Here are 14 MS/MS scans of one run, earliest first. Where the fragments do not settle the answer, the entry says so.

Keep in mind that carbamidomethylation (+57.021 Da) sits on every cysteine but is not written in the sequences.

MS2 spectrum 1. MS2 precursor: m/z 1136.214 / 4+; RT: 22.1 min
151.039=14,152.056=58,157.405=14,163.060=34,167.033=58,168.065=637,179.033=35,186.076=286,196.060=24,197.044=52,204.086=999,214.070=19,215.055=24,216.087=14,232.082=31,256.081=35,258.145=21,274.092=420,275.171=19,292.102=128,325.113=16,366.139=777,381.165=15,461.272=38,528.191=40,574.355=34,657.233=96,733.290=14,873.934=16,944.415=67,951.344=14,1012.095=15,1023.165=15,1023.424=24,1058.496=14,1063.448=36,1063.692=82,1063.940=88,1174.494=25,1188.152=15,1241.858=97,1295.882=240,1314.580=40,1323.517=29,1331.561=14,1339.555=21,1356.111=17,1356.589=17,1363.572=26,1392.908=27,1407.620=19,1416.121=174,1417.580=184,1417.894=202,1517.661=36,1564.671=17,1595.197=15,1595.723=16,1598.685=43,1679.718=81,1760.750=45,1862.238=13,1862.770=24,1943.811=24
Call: WGHSECGHKEDAAVN[Glycan:HexNAc4Hex5NeuAc1]CTDISVQK (confidence 0.90)
Bond coverage: 8 of 22
Assignments: 168.065 ox HexNAc-2H2O; 186.076 ox HexNAc-H2O; 204.086 ox HexNAc; 258.145 y2-NH3; 274.092 ox NeuAc-H2O; 275.171 y2; 292.102 ox NeuAc; 366.139 ox HexHexNAc; 381.165 b3; 461.272 y4; 528.191 ox Hex2HexNAc; 574.355 y5; 657.233 ox HexHexNAcNeuAc; 733.290 b13++; 944.415 Y1+++; 951.344 b8; 1012.095 Y2+++; 1314.580 Y0++; 1323.517 b11; 1416.121 Y1++; 1517.661 Y2++; 1564.671 b14; 1598.685 Y3++; 1679.718 Y4++; 1760.750 Y5++

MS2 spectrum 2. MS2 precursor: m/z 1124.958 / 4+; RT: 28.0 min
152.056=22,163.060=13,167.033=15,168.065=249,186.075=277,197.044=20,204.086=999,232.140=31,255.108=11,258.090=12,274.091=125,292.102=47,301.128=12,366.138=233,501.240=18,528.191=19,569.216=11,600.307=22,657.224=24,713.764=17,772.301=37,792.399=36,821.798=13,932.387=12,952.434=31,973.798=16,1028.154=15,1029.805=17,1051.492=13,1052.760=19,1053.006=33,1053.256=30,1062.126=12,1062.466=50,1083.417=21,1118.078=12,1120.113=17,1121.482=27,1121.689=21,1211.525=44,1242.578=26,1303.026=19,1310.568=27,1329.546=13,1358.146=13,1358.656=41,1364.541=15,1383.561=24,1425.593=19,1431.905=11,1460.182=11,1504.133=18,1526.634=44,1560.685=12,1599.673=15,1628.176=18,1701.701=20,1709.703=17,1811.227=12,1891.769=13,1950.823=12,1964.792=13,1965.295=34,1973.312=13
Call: unknown

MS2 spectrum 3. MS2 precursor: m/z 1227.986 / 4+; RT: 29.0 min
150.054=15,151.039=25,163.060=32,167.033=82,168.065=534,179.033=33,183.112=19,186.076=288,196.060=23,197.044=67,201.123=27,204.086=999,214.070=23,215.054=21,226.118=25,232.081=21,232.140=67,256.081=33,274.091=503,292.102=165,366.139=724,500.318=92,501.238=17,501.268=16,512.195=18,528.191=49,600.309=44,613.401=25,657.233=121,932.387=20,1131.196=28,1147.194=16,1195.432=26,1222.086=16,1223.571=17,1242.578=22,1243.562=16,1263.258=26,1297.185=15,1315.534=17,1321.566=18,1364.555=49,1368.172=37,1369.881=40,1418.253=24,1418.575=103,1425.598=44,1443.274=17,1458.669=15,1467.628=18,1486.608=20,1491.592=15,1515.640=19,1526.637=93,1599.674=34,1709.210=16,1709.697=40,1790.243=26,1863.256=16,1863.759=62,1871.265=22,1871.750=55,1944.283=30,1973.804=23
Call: unknown

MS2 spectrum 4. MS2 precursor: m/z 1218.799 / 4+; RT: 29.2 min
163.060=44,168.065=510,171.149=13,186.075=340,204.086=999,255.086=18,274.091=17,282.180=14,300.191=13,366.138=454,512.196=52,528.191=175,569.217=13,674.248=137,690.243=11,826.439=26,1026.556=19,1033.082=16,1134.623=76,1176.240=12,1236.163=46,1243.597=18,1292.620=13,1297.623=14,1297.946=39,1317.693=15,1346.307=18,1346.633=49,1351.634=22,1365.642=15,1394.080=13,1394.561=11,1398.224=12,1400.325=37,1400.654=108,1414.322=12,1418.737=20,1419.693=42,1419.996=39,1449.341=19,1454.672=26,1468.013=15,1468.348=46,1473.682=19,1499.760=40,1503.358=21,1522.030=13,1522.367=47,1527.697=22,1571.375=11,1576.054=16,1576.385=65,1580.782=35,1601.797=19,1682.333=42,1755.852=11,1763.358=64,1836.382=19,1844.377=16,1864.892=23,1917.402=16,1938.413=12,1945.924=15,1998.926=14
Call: no peptide assigned

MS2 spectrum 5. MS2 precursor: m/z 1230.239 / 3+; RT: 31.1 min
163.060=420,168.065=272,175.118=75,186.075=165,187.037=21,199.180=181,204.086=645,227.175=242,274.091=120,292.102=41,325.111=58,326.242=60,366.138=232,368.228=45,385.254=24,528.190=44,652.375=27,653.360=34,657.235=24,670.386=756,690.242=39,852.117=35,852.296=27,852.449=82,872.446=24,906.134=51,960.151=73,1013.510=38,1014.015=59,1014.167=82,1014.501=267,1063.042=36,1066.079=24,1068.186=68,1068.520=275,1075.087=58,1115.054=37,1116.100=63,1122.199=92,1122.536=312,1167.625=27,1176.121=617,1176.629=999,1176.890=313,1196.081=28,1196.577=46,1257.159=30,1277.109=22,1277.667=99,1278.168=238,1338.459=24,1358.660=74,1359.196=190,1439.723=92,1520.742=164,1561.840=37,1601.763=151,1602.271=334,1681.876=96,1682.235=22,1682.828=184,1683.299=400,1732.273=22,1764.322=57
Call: IIVPLNNRENISDPTSPLR, glycosylated (about 1541 Da of glycan, composition uncertain) (confidence 0.90)
Assignments: 168.065 ox HexNAc-2H2O; 175.118 y1; 186.075 ox HexNAc-H2O; 199.180 a2; 204.086 ox HexNAc; 227.175 b2; 326.242 b3; 366.138 ox HexHexNAc; 368.228 y3-NH3; 385.254 y3; 528.190 ox Hex2HexNAc; 652.375 y6-H2O; 653.360 y6-NH3; 670.386 y6; 852.117 Y2+++; 852.449 Y2+++ M+1; 872.446 y8; 906.134 Y3+++; 960.151 Y4+++; 1014.167 Y5+++; 1014.501 Y5+++ M+1; 1176.121 Y1++; 1176.629 Y1++ M+1; 1277.667 Y2++; 1278.168 Y2++ M+1; 1439.723 Y4++; 1520.742 Y5++

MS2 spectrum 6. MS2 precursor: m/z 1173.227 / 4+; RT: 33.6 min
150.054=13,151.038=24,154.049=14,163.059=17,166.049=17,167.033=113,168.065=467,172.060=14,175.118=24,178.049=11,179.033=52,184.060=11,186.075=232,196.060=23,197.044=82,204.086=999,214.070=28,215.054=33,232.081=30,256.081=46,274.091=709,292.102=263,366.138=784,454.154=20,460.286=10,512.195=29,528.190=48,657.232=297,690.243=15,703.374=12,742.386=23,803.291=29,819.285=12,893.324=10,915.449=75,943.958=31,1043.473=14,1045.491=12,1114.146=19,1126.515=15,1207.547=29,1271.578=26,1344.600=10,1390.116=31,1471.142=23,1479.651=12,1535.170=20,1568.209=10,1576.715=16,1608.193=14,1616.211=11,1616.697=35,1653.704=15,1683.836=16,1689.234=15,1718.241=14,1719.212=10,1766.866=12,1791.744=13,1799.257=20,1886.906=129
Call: GLTFQQN[Glycan:HexNAc4Hex5Fuc1NeuAc2]ASSMCVPDQDTAIR (confidence 0.90)
Bond coverage: 5 of 20
Assignments: 168.065 ox HexNAc-2H2O; 175.118 y1; 186.075 ox HexNAc-H2O; 204.086 ox HexNAc; 274.091 ox NeuAc-H2O; 292.102 ox NeuAc; 366.138 ox HexHexNAc; 460.286 y4; 512.195 ox HexHexNAcFuc; 528.190 ox Hex2HexNAc; 657.232 ox HexHexNAcNeuAc; 703.374 y6; 915.449 y8; 1271.578 Y1++; 1344.600 Y1+Fuc++; 1479.651 y13; 1535.170 Y4++

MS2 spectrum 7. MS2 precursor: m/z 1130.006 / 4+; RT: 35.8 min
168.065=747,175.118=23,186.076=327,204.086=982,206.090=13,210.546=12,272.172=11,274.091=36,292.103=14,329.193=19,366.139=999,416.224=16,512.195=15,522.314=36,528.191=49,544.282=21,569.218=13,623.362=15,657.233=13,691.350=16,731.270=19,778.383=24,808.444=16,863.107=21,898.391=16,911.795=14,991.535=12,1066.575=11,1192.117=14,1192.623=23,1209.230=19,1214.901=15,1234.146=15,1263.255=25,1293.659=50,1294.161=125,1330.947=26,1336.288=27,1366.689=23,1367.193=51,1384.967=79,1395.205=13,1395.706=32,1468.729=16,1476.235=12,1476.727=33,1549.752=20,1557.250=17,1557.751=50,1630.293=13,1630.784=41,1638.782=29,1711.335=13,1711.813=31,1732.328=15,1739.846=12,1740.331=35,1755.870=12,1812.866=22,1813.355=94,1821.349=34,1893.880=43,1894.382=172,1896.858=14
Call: no reliable match

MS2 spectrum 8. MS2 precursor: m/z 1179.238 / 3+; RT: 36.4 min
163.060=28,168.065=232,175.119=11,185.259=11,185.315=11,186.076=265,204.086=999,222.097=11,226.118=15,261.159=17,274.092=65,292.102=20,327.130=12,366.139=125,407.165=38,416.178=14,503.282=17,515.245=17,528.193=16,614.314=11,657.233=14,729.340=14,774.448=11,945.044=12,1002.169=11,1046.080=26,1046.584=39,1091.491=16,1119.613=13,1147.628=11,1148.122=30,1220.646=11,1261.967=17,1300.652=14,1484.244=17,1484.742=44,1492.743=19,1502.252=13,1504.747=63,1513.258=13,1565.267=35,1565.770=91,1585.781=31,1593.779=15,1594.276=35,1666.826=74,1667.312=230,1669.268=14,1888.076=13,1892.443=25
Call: not identified

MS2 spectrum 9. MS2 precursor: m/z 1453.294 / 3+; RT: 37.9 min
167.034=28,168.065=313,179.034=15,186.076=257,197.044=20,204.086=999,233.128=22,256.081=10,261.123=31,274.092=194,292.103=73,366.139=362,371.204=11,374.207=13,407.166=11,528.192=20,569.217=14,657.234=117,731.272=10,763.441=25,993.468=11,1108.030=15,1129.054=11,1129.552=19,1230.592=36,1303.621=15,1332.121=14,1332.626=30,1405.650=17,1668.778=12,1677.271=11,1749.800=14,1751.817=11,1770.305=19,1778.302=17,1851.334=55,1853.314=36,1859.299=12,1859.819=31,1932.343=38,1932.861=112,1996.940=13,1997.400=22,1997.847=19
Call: unidentified

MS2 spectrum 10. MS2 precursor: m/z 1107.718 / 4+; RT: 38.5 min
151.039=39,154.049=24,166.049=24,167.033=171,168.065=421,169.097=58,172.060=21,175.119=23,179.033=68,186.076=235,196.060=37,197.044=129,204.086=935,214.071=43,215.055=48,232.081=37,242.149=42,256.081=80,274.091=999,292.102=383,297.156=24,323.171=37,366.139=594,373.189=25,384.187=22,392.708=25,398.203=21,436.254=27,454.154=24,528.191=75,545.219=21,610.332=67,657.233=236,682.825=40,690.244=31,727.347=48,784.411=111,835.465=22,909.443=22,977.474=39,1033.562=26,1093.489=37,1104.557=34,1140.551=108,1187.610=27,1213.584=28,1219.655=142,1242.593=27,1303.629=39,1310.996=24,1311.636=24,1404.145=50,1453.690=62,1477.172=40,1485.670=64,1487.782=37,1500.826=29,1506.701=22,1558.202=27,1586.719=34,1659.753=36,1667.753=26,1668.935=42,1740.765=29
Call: IQMLSFAGEPLPQN[Glycan:HexNAc4Hex5Fuc1NeuAc2]SSMAR (confidence 0.90)
Bond coverage: 5 of 18
Assignments: 168.065 ox HexNAc-2H2O; 175.119 y1; 186.076 ox HexNAc-H2O; 204.086 ox HexNAc; 242.149 b2; 274.091 ox NeuAc-H2O; 292.102 ox NeuAc; 366.139 ox HexHexNAc; 373.189 b3; 436.254 int PLPQ; 528.191 ox Hex2HexNAc; 657.233 ox HexHexNAcNeuAc; 909.443 y17-H2O++; 977.474 b9; 1140.551 Y1++; 1187.610 b11; 1213.584 Y1+Fuc++; 1404.145 Y4++

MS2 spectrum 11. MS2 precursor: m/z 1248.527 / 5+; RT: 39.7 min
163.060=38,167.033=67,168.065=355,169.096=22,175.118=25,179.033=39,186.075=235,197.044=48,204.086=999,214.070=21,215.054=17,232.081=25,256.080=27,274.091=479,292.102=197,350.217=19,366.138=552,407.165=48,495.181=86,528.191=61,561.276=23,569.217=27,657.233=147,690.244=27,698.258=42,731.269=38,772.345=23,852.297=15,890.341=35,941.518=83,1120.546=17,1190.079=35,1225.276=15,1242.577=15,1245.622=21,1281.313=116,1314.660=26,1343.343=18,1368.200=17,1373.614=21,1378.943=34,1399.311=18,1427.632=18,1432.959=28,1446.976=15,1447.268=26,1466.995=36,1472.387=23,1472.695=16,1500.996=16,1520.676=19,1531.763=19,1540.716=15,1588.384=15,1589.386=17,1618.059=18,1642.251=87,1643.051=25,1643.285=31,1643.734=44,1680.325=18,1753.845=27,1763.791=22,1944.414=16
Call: not identified

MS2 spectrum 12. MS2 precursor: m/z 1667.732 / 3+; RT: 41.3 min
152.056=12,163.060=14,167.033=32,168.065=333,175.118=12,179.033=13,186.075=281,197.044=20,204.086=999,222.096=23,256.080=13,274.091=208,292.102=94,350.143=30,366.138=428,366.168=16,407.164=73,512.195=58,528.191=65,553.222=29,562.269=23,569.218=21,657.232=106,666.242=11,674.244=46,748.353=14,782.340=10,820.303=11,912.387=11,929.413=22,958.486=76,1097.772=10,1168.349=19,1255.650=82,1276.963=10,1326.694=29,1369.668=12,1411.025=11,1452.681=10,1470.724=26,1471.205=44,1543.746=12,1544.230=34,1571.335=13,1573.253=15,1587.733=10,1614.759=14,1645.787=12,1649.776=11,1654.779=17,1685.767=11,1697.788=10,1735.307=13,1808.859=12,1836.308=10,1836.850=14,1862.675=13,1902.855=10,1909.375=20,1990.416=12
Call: NPNNDQVFPN[Glycan:HexNAc5Hex5Fuc1NeuAc1]GTLAPSIPIWGGSWR isolated at M+1 (confidence 0.90)
Bond coverage: 8 of 24
Assignments: 168.065 ox HexNAc-2H2O; 175.118 y1; 186.075 ox HexNAc-H2O; 204.086 ox HexNAc; 274.091 ox NeuAc-H2O; 292.102 ox NeuAc; 366.138 ox HexHexNAc; 366.168 y6-NH3++; 512.195 ox HexHexNAcFuc; 528.191 ox Hex2HexNAc; 562.269 y5; 657.232 ox HexHexNAcNeuAc; 666.242 b6-NH3; 748.353 y6; 782.340 b7; 912.387 b8-NH3; 929.413 b8; 958.486 y8; 1255.650 y11; 1326.694 y12; 1470.724 Y1++; 1543.746 Y1+Fuc++; 1649.776 b16-NH3

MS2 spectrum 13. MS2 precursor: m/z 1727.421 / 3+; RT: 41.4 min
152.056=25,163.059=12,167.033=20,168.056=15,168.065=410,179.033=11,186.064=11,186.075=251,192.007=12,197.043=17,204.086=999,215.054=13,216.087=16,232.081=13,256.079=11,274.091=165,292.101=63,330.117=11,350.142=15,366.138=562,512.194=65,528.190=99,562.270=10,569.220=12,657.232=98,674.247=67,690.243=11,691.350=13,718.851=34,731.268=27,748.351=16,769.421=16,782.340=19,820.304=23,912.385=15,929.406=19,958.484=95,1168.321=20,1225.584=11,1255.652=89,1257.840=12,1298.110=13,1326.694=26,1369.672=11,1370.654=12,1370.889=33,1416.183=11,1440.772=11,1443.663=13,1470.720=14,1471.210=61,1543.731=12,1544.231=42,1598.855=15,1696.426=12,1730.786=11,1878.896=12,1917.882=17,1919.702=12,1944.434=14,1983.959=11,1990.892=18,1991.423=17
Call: NPNNDQVFPNGTLAPSIPIWGGSWR with an N-glycan of about 2442 Da, composition not settled, taking the precursor as the M+1 isotope peak (confidence 0.90)
Assignments: 168.065 ox HexNAc-2H2O; 186.075 ox HexNAc-H2O; 204.086 ox HexNAc; 366.138 ox HexHexNAc; 512.194 ox HexHexNAcFuc; 528.190 ox Hex2HexNAc; 562.270 y5; 748.351 y6; 782.340 b7; 912.385 b8-NH3; 929.406 b8; 958.484 y8; 1255.652 y11; 1326.694 y12; 1470.720 Y1++; 1543.731 Y1+Fuc++; 1544.231 Y1+Fuc++ M+1

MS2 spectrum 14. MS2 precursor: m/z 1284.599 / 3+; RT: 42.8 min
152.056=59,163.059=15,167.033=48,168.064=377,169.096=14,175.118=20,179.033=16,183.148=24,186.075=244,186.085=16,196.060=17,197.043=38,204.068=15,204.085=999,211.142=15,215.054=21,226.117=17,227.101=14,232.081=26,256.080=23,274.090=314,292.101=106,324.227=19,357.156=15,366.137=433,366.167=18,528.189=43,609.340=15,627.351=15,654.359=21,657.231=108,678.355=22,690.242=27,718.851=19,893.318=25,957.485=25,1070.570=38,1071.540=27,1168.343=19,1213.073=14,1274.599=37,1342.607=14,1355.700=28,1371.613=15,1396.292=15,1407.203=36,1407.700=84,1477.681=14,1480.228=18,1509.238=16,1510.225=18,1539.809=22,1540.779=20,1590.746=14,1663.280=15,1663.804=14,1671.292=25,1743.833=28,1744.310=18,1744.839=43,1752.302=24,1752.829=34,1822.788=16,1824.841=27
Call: MATPLLMQALPMGALPQGPMQNATK with an N-glycan of about 1241 Da, composition not settled (confidence 0.90)
Assignments: 168.064 ox HexNAc-2H2O; 183.148 int PL-CO; 186.075 ox HexNAc-H2O; 204.085 ox HexNAc; 211.142 int PL; 226.117 int PQ; 324.227 int PLL; 357.156 int PMQ; 366.137 ox HexHexNAc; 528.189 ox Hex2HexNAc; 609.340 b6-H2O; 627.351 b6; 654.359 int PLLMQA; 957.485 b9; 1070.570 b10; 1071.540 y10; 1355.700 b13; 1407.203 Y1++; 1407.700 Y1++ M+1; 1480.228 Y1+Fuc++; 1539.809 b15; 1540.779 y15

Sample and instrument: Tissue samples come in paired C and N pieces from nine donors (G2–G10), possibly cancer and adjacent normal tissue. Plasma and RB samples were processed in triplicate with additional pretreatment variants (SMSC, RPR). The proteins underwent trypsin digestion. Fragmented by HCD.